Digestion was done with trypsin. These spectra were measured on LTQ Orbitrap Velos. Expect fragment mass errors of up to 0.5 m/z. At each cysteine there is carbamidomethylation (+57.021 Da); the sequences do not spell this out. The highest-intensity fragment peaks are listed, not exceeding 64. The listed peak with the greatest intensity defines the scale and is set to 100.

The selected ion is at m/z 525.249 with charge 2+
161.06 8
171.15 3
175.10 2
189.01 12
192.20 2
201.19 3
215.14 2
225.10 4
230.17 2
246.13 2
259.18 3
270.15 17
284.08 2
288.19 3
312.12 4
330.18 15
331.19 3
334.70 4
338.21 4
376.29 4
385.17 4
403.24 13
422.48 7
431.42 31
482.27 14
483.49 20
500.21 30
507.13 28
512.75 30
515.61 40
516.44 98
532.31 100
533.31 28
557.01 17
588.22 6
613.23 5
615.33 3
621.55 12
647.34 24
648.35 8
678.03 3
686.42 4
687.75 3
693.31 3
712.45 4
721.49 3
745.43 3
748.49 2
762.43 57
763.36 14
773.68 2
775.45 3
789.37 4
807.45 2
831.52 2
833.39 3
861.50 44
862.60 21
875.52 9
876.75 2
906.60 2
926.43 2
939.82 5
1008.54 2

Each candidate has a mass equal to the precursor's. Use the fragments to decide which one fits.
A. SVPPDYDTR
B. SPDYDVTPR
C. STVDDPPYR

STVDDPPYR, candidate C.

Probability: 99%
Identified fragments: 161.06 = a2; 171.15 = b2-H2O; 175.10 = y1; 189.01 = b2; 270.15 = b3-H2O; 288.19 = b3; 338.21 = y2; 385.17 = b4-H2O; 403.24 = b4; 431.42 = y7^2+; 500.21 = b5-H2O; 516.44 = precursor-H2O^2+; 532.31 = y4; 533.31 = y4 isotope; 615.33 = b6; 647.34 = y5; 648.35 = y5 isotope; 712.45 = b7; 745.43 = y6-NH3; 762.43 = y6; 763.36 = y6 isotope; 861.50 = y7; 862.60 = y7 isotope; 875.52 = b8